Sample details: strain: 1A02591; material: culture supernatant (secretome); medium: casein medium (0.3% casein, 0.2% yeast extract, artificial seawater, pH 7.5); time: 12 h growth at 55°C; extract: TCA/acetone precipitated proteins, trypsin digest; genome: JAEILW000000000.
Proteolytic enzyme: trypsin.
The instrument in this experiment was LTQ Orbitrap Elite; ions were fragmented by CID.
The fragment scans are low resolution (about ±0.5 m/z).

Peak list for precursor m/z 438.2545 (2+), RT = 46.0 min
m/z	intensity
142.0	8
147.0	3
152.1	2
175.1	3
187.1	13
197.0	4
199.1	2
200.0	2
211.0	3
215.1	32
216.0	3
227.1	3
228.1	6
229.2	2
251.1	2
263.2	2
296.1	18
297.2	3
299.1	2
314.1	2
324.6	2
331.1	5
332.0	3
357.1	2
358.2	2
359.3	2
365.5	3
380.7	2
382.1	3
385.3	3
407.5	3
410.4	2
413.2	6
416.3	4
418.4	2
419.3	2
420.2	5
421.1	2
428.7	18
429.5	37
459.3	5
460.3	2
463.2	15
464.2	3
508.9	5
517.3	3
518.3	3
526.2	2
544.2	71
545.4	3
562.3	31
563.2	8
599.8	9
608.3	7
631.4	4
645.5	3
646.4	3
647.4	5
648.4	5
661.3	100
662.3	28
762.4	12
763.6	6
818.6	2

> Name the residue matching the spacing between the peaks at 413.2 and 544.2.
Observed difference: 131.0. Matching residue: methionine (M). Residue mass: 131.0.

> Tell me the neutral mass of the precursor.
874.494 Da = 2 × (m/z − 1.00728).

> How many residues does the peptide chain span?
8 residues in total.

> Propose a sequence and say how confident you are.
ITVVMNAK [99%]

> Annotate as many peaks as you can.
y1 at 147.0 | y4 at 463.2 | y5 at 562.3 | y6 at 661.3 | y7 at 762.4 | b2 at 215.1 | b4 at 413.2 | b5 at 544.2 | b2-H2O at 197.0 | b3-H2O at 296.1 | b5-H2O at 526.2 | a2 at 187.1 | a4 at 385.3 | parent-H2O²⁺ at 429.5 | y4 M+1 at 464.2 | b5 M+1 at 545.4 | y5 M+1 at 563.2 | y6 M+1 at 662.3 | y7 M+1 at 763.6